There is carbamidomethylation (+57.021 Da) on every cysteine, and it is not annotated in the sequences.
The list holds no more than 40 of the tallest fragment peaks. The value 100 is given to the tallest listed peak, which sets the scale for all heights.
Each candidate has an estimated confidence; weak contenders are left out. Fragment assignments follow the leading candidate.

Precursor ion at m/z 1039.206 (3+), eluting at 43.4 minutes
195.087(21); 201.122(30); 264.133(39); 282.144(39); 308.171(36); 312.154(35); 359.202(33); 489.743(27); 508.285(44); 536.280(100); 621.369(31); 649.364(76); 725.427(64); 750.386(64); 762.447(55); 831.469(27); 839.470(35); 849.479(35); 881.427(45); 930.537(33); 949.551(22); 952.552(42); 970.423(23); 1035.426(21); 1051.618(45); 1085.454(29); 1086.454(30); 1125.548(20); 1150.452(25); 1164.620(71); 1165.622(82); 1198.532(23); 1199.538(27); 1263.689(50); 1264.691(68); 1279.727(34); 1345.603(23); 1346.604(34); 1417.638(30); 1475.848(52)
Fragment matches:
- int. PVD, 312.15
- y3, 359.20
- b8^2, 489.74
- y7, 725.43
- b6, 750.39
- y8, 839.47
- b7, 881.43
- y9, 952.55
- y10, 1051.62
- b9, 1125.55
- y12, 1279.73
- y14, 1475.85
Shortlist:
1) IVRHEDMPFLEDGTPVDIVLNPLGVPSR, strong
Modified residues: none
Formula: C139H223N37O42S
Calculated monoisotopic mass: 3114.6172 Da
Share of listed intensity explained: 31%
Source protein: DNA-directed RNA polymerase subunit beta (rpoB, A5FIJ3)
Protein's organism: Flavobacterium johnsoniae
Precursor neutral mass: 3114.596 Da
Residues whose order the peaks leave open: I1-D6, L10-T14, P15-V16, D17-I18, P22-V25, P26-R28

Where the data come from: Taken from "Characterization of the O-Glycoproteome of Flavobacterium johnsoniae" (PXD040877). In terms of species, the sample is from Flavobacterium johnsoniae UW101. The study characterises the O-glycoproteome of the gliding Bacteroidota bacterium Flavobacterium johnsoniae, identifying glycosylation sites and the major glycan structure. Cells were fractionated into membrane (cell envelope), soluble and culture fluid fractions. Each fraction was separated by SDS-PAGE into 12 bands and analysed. Experimental condition: strain: UW101; material: soluble fraction; extract: SDS-PAGE gel bands, trypsin digest. Digestion of the proteins employed trypsin. Spectra from Orbitrap Fusion Lumos.